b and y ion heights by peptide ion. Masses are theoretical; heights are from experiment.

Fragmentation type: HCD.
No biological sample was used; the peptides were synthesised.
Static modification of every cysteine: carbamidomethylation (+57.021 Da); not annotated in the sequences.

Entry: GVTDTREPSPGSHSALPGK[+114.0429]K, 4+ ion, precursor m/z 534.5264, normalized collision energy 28
• 660.336 → 100 <y(18)+++>
• 588.311 → 19 <y(16)+++>
• 626.654 → 14 <y(17)+++>
• 543.325 → 13 <y(4)>
• 596.825 → 11 <y(11)++>
• 157.097 → 8 <b(2)>
• 814.478 → 5 <y(7)>
• 272.166 → 3 <y(4)++>
• 688.868 → 3 <y(13)++>
• 727.446 → 3 <y(6)>
• 398.219 → 2 <y(11)+++>
• 656.409 → 2 <y(5)>
• 258.145 → 1 <b(3)>
• 446.272 → 1 <y(3)>
• 476.272 → 1 <y(8)++>
• 554.629 → 1 <y(15)+++>
• 759.363 → 1 <b(7)>

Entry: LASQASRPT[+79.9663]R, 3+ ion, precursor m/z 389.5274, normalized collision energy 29
• 185.128 → 100 <b(2)>
• 175.119 → 44 <y(1)>
• 767.356 → 24 <y(6)>
• 491.727 → 22 <y(8)++>
• 527.245 → 22 <y(9)++>
• 696.319 → 13 <y(5)>

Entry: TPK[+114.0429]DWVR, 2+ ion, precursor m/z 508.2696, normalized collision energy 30
• 457.746 → 100 <y(6)++>
• 817.432 → 17 <y(5)>
• 575.294 → 16 <y(4)>
• 460.267 → 10 <y(3)>
• 175.119 → 9 <y(1)>
• 914.484 → 8 <y(6)>
• 409.219 → 5 <y(5)++>
• 441.246 → 5 <b(3)>
• 199.108 → 3 <b(2)>
• 274.187 → 2 <y(2)>
• 556.273 → 2 <b(4)>
• 841.420 → 2 <b(6)>

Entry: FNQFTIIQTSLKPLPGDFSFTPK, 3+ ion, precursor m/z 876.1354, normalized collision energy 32
• 1205.620 → 100 <y(11)>
• 244.166 → 62 <y(2)>
• 262.119 → 50 <b(2)>
• 1045.580 → 42 <y(19)++>
• 995.483 → 39 <y(9)>
• 938.514 → 34 <y(17)++>
• 390.177 → 24 <b(3)>
• 1333.715 → 17 <y(12)>
• 995.056 → 16 <y(18)++>
• 1119.115 → 15 <y(20)++>
• 147.113 → 14 <y(1)>
• 345.213 → 14 <y(3)>
• 881.972 → 13 <y(16)++>
• 726.382 → 11 <y(6)>
• 579.314 → 10 <y(5)>
• 898.430 → 10 <y(8)>
• 1634.879 → 10 <y(15)>
• 638.293 → 9 <b(5)>
• 667.361 → 9 <y(12)++>

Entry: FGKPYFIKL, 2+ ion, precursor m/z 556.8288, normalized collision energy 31
• 780.465 → 100 <y(6)>
• 260.197 → 70 <y(2)>
• 853.461 → 68 <b(7)>
• 740.377 → 41 <b(6)>
• 333.192 → 21 <b(3)>
• 593.308 → 17 <b(5)>
• 965.582 → 15 <y(8)>
• 132.102 → 13 <y(1)>
• 390.736 → 13 <y(6)++>
• 373.281 → 12 <y(3)>
• 520.349 → 12 <y(4)>
• 454.784 → 9 <y(7)++>
• 491.281 → 7 <b(8)++>
• 683.413 → 7 <y(5)>